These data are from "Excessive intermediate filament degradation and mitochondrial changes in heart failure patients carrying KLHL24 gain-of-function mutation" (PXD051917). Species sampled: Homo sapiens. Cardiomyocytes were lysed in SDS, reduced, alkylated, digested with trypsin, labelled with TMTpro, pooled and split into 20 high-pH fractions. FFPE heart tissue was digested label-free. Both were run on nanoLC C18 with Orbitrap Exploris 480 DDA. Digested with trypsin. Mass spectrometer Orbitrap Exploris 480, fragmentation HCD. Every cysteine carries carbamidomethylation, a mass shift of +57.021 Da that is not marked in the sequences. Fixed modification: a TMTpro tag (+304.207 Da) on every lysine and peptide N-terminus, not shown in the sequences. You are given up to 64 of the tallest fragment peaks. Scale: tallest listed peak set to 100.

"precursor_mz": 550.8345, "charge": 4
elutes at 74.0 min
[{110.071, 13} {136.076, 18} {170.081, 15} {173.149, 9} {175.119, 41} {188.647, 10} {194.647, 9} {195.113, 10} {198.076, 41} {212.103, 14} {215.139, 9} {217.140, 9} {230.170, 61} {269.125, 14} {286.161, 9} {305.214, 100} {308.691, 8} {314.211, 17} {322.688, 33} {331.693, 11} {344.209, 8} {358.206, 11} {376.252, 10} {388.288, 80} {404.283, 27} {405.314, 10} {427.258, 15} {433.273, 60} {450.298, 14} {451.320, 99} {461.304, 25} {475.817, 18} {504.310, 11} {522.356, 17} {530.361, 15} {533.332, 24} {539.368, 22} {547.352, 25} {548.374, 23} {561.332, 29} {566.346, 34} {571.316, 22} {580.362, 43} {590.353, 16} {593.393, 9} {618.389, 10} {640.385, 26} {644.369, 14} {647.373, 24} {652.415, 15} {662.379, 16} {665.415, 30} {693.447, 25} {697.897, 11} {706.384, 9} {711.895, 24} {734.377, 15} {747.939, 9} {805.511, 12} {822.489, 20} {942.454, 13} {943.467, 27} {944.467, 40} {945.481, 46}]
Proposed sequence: QQTANKVEIEK, probability 0.99
Theoretical neutral mass: 2199.3045 Da | Precursor mass error: +2.0 ppm | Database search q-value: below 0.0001 | From protein: Rab GTPase-activating protein 1 (RABGAP1, Q9Y3P9) | Location: 951-961 | Protein's organism: Homo sapiens | Precursor neutral mass: 2199.309 Da
Fragment matches:
305.21,tag ion
451.32,y1
433.27,b1
580.36,y2
561.33,b2
640.39,b6++
693.45,y3
533.33,a2
822.49,y4
662.38,b3
644.37,b3-H2O
618.39,internal ANK